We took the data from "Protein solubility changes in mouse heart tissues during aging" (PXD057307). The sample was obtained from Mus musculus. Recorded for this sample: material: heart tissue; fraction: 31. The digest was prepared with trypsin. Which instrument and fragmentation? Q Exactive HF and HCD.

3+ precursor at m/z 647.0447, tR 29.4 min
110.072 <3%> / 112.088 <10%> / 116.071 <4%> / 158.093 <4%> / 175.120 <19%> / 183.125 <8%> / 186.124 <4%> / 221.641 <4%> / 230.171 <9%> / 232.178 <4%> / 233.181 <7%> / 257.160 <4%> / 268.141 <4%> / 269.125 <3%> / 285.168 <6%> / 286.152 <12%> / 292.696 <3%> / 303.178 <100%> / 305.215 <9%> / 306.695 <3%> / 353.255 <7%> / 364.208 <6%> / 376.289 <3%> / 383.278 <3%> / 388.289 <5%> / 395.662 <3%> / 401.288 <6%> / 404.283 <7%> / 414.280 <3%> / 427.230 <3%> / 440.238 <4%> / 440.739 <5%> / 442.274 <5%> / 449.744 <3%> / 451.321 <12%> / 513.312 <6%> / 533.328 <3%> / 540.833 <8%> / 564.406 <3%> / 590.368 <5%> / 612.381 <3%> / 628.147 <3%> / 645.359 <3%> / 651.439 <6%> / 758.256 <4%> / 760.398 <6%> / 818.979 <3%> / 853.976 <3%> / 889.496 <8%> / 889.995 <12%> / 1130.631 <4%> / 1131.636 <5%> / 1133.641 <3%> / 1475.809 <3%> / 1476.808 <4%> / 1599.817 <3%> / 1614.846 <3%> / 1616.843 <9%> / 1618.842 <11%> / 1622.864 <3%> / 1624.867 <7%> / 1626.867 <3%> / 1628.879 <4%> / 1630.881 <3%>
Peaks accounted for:
R-17 immonium 112.088
y1-17 158.093
y1 175.120
y2-18 285.168
y2-17 286.152
y2 303.178
tag ion 305.215
a1 376.289
b1 404.283
b2 533.328
b4(2+) 540.833
b5(2+) 590.368
y6 760.398
b9(2+) 818.979
Best match: [+304.2071]-VEDK[+304.2071]VTQLDQR 99%
Mods: a TMTpro tag on the N-terminus and a TMTpro tag on K4; Explained intensity: 44%; Backbone bonds with an ion: 6 of 10; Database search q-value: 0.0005; Species: Mus musculus; Neutral mass: 1938.112 Da